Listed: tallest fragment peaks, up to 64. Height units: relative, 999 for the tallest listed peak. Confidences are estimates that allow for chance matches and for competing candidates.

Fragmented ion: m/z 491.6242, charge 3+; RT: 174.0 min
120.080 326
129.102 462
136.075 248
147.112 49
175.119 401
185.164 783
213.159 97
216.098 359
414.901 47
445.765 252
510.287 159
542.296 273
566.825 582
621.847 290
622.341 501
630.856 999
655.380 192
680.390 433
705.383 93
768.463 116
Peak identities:
| m/z | ion |
|---|---|
| 175.119 | y1 +R |
| 445.765 | y7++ |
| 510.287 | y8++ +E |
| 566.825 | y9++ +L |
| 630.856 | y10++ +Q |
| 680.390 | y11++ +V |
| 213.159 | b2 +IV |
| 621.847 | y10-H2O++ |
| 622.341 | y10-NH3++ |
| 185.164 | a2 |
| 120.080 | Imm-F |
Top hit: IVQLEFAELVRR, 0.99
Modified residues: none | Chemical formula: C67H113N19O18 | Monoisotopic mass: 1471.8511 Da | Precursor mass error: -0.2 ppm | Share of listed intensity explained: 72% | Bond coverage: 6 of 11 | Protein: tRNA (guanine-N(7)-)-methyltransferase (trmB, Q88CS7) | Residues: 157-168 | Neutral mass: 1471.851 Da

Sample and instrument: Sample species: Pseudomonas putida KT2440. Sample conditions: strain: PaW85 (KT2440 isogenic); material: whole cells; genotype: truA deletion; medium: M9 glucose + casamino acids; time: mid-log phase. The sample was digested using trypsin. Mass spectrometer: LTQ Orbitrap XL.